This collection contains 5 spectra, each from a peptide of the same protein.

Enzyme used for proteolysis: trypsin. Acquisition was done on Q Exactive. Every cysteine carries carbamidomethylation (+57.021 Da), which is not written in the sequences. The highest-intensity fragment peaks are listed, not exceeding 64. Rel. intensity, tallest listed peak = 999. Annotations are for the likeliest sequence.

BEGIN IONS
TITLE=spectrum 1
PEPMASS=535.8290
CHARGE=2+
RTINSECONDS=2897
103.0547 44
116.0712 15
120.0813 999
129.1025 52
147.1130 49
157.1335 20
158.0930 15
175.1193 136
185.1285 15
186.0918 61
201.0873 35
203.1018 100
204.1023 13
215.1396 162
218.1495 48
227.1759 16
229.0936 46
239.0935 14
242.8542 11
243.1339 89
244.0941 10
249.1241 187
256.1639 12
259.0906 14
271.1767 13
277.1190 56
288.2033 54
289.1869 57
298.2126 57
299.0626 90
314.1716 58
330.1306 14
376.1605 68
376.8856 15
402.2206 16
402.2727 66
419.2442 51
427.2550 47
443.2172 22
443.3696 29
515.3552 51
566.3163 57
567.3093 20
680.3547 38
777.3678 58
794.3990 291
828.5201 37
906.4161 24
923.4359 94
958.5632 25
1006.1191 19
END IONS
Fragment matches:
  147.1130 y1 +K
  218.1495 y2 +A
  289.1869 y3 +A
  402.2727 y4 +L
  515.3552 y5 +L
  828.5201 y8 +EAI
  243.1339 b2 +IE
  443.2172 b4 +EA
  129.1025 y1-H2O
  271.1767 y3-H2O
  215.1396 a2
Likeliest peptide: IEEAILLAAK
Match probability: 0.99
Apparently also in the isolation window: FENNFMLR, charge 2, m/z 535.76; its peaks: y1 175.1193, b2 277.1190, y2 288.2033, y3 419.2442, y4 566.3163, y5 680.3547, y6 794.3990, y7 923.4359

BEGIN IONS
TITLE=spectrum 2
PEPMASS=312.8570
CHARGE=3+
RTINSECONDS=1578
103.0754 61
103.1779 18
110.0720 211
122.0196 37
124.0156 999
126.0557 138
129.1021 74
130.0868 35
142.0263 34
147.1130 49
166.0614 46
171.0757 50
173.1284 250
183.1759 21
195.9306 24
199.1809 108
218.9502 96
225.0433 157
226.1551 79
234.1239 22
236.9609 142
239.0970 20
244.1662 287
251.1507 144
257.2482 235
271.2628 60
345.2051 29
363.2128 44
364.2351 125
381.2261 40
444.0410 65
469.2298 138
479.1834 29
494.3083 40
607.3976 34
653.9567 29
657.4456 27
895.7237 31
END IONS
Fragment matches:
  147.1130 y1 +K
  244.1662 y2 +P
  381.2261 y3 +H
  494.3083 y4 +I
  607.3976 y5 +I
  129.1021 y1-H2O
  130.0868 y1-NH3
  226.1551 y2-H2O
  363.2128 y3-H2O
  110.0720 imm H
Likeliest peptide: ESIIIHPK
Match probability: 0.99

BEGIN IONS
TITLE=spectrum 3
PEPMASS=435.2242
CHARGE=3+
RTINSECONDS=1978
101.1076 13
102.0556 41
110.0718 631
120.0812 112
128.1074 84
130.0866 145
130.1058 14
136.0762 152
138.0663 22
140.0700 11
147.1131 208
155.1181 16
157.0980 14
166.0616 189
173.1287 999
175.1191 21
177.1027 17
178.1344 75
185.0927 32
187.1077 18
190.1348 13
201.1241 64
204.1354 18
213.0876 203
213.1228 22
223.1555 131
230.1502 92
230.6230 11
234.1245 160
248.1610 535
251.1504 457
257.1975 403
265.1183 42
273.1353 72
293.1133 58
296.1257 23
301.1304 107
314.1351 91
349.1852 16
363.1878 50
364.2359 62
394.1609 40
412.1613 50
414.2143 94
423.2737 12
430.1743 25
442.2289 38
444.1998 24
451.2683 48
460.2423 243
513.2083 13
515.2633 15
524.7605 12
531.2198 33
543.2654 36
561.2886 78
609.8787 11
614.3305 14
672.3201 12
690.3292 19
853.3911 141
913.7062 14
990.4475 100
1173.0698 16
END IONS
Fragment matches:
  147.1131 y1 +K
  248.1610 y2 +T
  363.1878 y3 +D
  460.2423 y4 +P
  230.6230 y4++
  561.2886 y5 +T
  690.3292 y6 +E
  853.3911 y7 +Y
  990.4475 y8 +H
  201.1241 b2 +SL
  451.2683 b4 +LH
  614.3305 b5 +Y
  130.0866 y1-NH3
  230.1502 y2-H2O
  442.2289 y4-H2O
  672.3201 y6-H2O
  543.2654 y9-H2O++
  173.1287 a2
  423.2737 a4
  185.0927 internal PD-CO
  213.0876 internal PD
  223.1555 internal LH-CO
  251.1504 internal LH
  265.1183 internal YE-CO
  273.1353 internal HY-CO
  293.1133 internal YE
  296.1257 internal TPD-H2O
  301.1304 internal HY
  314.1351 internal TPD
  364.2359 internal LLH
  394.1609 internal YET
  412.1613 internal HYE-H2O
  414.2143 internal LHY
  430.1743 internal HYE
  531.2198 internal HYET
  101.1076 imm K
  102.0556 imm E
  110.0718 imm H
  136.0762 imm Y
Likeliest peptide: SLLHYETPDTK
Match probability: 0.99

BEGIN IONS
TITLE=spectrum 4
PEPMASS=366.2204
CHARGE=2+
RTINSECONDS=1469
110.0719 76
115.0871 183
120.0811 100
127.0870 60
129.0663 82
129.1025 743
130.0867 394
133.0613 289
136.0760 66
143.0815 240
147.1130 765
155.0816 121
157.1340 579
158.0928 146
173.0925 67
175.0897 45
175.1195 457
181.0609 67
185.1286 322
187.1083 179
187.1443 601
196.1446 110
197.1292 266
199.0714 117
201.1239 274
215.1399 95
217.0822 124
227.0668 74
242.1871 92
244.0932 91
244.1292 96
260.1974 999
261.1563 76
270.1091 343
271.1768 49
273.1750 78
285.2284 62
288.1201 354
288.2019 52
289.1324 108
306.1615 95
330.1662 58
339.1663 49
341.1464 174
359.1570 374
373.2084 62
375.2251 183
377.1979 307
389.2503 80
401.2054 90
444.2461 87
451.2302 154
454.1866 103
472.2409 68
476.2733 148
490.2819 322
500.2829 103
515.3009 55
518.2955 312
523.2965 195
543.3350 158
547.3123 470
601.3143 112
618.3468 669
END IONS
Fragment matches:
  147.1130 y1 +K
  260.1974 y2 +L
  375.2251 y3 +D
  476.2733 y4 +T
  547.3123 y5 +A
  618.3468 y6 +A
  185.1286 b2 +IA
  472.2409 b5 +ATD
  129.1025 y1-H2O
  130.0867 y1-NH3
  242.1871 y2-H2O
  601.3143 y6-NH3
  157.1340 a2
  444.2461 a5
  244.1292 internal AAT
  270.1091 internal ATD-H2O
  288.1201 internal ATD
  330.1662 internal TDL
  359.1570 internal AATD
  401.2054 internal ATDL
Likeliest peptide: IAATDLK
Match probability: 0.99

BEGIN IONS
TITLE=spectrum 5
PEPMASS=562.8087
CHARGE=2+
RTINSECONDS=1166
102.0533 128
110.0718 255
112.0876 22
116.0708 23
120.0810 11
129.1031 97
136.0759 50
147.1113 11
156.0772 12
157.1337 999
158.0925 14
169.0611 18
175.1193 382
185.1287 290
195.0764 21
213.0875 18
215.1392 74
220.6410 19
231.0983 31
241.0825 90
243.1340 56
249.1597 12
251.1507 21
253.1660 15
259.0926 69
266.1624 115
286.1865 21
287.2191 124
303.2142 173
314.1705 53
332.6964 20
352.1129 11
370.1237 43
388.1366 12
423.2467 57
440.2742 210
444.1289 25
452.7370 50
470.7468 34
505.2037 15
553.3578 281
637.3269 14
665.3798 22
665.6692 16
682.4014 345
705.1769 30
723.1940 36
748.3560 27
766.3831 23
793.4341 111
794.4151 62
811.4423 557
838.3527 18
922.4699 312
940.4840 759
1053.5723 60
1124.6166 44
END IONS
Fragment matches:
  175.1193 y1 +R
  303.2142 y2 +K
  440.2742 y3 +H
  553.3578 y4 +L
  682.4014 y5 +E
  811.4423 y6 +E
  940.4840 y7 +E
  470.7468 y7++
  1053.5723 y8 +L
  185.1287 b2 +AL
  314.1705 b3 +E
  158.0925 y1-NH3
  286.1865 y2-NH3
  423.2467 y3-NH3
  665.3798 y5-NH3
  332.6964 y5-H2O++
  793.4341 y6-H2O
  794.4151 y6-NH3
  922.4699 y7-H2O
  157.1337 a2
  215.1392 internal LE-CO
  231.0983 internal EE-CO
  241.0825 internal EE-H2O
  243.1340 internal LE
  251.1507 internal LH
  259.0926 internal EE
  266.1624 internal HK
  370.1237 internal EEE-H2O
  388.1366 internal EEE
  110.0718 imm H
  112.0876 imm R-NH3
Likeliest peptide: ALEEELHKR
Match probability: 0.99

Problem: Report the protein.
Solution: Selenium-dependent molybdenum hydroxylase 1 (HMPREF9195_00863, A0AA87NTT9, Treponema medium).

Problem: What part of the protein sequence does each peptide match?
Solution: IEEAILLAAK (148-157), ESIIIHPK (438-445), SLLHYETPDTK (649-659), IAATDLK (682-688), ALEEELHKR (690-698).

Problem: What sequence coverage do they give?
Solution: 45/882 residues (5%).